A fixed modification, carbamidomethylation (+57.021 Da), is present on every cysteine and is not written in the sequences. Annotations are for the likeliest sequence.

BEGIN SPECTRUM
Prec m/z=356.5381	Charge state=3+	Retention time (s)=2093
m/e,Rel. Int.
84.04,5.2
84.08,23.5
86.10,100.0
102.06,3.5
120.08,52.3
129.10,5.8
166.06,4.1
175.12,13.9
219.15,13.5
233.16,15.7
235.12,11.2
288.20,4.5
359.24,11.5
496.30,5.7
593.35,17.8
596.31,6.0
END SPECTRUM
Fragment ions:
86.10  imm. L/I
120.08  imm. F
593.35  y5
233.16  a2
175.12  y1
359.24  y3
235.12  int(PH)
496.30  y4
288.20  y2
Likeliest peptide: IFVDPHAIR 0.99
Molecular formula: C50H78N14O12
Precursor error: +0.1 ppm
Explained intensity: 79%
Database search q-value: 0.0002
Order not shown by the fragments: I1-D4

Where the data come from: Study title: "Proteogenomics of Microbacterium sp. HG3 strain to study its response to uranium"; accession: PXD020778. organism=Microbacterium sp. The sample: strain: HG3. Proteins were digested with trypsin. Recorded on Q Exactive HF.